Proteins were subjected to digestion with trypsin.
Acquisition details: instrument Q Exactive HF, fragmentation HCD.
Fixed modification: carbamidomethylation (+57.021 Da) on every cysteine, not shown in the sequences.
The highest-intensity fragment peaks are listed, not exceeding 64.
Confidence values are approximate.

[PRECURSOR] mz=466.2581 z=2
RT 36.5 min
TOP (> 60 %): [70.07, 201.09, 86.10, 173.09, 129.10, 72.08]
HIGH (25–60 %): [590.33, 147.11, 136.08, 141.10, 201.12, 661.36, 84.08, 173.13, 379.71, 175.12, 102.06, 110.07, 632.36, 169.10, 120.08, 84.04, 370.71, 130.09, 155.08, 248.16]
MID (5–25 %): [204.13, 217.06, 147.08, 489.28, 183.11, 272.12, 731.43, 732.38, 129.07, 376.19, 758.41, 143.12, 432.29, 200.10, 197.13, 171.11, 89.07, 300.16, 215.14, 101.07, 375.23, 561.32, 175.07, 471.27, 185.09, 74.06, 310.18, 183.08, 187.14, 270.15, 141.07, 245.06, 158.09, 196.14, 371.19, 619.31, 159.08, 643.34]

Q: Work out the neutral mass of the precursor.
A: 930.502 Da, from (m/z − 1.00728) × 2.

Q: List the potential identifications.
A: AEVAEALTK (0.99)

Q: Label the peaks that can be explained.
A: imm(V) = 72.08 | imm(T) = 74.06 | imm(E-H2O) = 84.04 | imm(K-NH3) = 84.08 | imm(L/I) = 86.10 | imm(E) = 102.06 | y1-H2O = 129.10 | y1-NH3 = 130.09 | y1 = 147.11 | a2 = 173.09 | b2-H2O = 183.08 | b2 = 201.09 | y2 = 248.16 | AEA internal = 272.12 | b3 = 300.16 | b4 = 371.19 | y4 = 432.29 | y5 = 561.32 | y6 = 632.36 | y7 = 731.43

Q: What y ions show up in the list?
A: y1, y2, y4, y5, y6 and y7.

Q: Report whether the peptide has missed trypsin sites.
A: Count: 0.

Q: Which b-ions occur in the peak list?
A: b2, b3 and b4.